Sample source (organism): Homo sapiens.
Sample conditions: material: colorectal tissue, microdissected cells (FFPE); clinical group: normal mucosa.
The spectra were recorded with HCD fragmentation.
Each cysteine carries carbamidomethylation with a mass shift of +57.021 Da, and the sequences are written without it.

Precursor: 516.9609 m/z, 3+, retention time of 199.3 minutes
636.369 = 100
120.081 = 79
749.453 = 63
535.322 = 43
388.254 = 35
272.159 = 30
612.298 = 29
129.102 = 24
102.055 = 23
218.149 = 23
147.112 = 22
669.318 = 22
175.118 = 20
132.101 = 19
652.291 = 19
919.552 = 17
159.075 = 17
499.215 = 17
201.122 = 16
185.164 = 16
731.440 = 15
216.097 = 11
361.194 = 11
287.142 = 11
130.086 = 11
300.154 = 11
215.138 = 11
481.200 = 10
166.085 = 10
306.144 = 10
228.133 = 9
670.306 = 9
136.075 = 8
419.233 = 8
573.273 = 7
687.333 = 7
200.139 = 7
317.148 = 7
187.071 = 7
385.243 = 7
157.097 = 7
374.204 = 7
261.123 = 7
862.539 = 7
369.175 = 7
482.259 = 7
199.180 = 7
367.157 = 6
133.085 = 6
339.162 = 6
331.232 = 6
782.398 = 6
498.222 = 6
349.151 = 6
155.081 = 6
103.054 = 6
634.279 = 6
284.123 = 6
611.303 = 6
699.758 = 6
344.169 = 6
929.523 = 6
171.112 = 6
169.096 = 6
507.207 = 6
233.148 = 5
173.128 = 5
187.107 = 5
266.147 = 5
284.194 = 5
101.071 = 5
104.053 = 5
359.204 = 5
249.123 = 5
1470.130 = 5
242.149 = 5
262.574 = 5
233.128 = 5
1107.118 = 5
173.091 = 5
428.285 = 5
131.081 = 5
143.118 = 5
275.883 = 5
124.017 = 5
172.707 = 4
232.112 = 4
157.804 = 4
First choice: EATTNLGLLTFGLAK (confidence 99%)
Chemical formula: C70H117N17O22
Error: +3.2 ppm
Matched intensity: 61%
Marked peaks: a1+ at 102.06, imm(F) at 120.08, y1-H2O+ at 129.10, y1-NH3+ at 130.09, internal LG-CO at 143.12, y1+ at 147.11, internal LG at 171.11, a2+ at 173.09, y2-H2O+ at 200.14, y2-NH3+ at 201.12, internal LT at 215.14, internal TN at 216.10, y2+ at 218.15, internal NL at 228.13, internal GLA at 242.15, internal TF at 249.12, b3-H2O+ at 284.12, internal LGL at 284.19, internal TFG at 306.14, y3+ at 331.23, internal GLLT at 385.24, y4+ at 388.25, b5-H2O+ at 499.22, y5+ at 535.32, b6-H2O+ at 612.30, y6+ at 636.37, b7-H2O+ at 669.32, b7-NH3+ at 670.31, b7+ at 687.33, y7-H2O+ at 731.44, y7+ at 749.45, b8-H2O+ at 782.40, y8+ at 862.54, y9+ at 919.55